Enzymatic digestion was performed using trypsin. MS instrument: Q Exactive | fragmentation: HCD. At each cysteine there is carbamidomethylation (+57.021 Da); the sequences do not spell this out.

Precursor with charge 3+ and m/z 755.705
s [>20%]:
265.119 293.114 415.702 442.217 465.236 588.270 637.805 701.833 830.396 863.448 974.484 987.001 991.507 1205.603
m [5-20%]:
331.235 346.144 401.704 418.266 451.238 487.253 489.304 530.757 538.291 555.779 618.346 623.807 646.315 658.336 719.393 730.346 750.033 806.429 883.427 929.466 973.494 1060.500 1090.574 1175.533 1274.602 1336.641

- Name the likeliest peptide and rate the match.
  YEPRFHVMDVQGSTEASAIK
How sure: confident

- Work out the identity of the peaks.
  {"265.119": "a2", "293.114": "b2", "331.235": "y3", "346.144": "int(VMD)", "415.702": "b6^2+", "418.266": "y4", "465.236": "b7^2+", "487.253": "y10-18^2+", "489.304": "y5", "530.757": "b8^2+", "538.291": "int(PRFH)", "588.270": "b9^2+", "618.346": "y6", "637.805": "b10^2+", "658.336": "y18^3+", "701.833": "b11^2+", "719.393": "y7", "730.346": "b12^2+", "750.033": "prec-17^3+", "806.429": "y8", "830.396": "b6", "863.448": "y9", "929.466": "b7", "973.494": "y10-18", "974.484": "y10-17", "987.001": "y18^2+", "991.507": "y10", "1060.500": "b8", "1090.574": "y11", "1175.533": "b9", "1205.603": "y12", "1274.602": "b10", "1336.641": "y13"}